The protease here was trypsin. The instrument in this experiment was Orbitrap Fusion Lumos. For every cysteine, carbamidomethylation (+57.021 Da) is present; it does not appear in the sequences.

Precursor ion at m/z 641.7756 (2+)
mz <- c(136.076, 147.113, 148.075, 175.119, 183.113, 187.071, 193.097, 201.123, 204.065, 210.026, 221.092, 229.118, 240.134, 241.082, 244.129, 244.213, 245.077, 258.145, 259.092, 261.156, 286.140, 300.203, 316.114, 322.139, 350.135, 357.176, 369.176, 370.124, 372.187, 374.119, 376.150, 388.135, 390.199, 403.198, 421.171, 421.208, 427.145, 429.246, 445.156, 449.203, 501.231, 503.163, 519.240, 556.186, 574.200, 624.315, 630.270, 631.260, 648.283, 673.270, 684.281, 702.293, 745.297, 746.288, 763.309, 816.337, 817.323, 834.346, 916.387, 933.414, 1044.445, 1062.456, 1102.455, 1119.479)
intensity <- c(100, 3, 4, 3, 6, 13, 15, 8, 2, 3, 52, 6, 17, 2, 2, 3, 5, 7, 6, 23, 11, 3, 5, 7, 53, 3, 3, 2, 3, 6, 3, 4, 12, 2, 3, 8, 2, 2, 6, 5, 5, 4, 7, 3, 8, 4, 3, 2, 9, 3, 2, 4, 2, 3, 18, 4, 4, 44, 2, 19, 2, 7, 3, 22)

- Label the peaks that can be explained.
  imm. Y 136.076; internal GE 187.071; a2 193.097; internal EV-CO 201.123; b2 221.092; internal EV 229.118; internal EK-H2O 240.134; internal EE-H2O 241.082; y2-NH3 244.129; internal DE 245.077; internal EK 258.145; internal EE 259.092; y2 261.156; internal GEV 286.140; internal ADE 316.114; a3 322.139; b3 350.135; internal GEVA 357.176; internal EEE-H2O 370.124; y3-H2O 372.187; internal DEE 374.119; internal EEE 388.135; y3 390.199; a4 421.208; internal ADEE 445.156; b4 449.203; y4-H2O 501.231; internal DEEE 503.163; y4 519.240; y5-H2O 630.270; y5-NH3 631.260; y5 648.283; y6-H2O 745.297; y6 763.309; y7-H2O 816.337; y7-NH3 817.323; y7 834.346; y8-NH3 916.387; y8 933.414; y9-H2O 1044.445; y9 1062.456; y10-NH3 1102.455; y10 1119.479

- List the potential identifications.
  {"YGEVADEEEKN": "99%"}

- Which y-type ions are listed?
  y2, y3, y4, y5, y6, y7, y8, y9 and y10.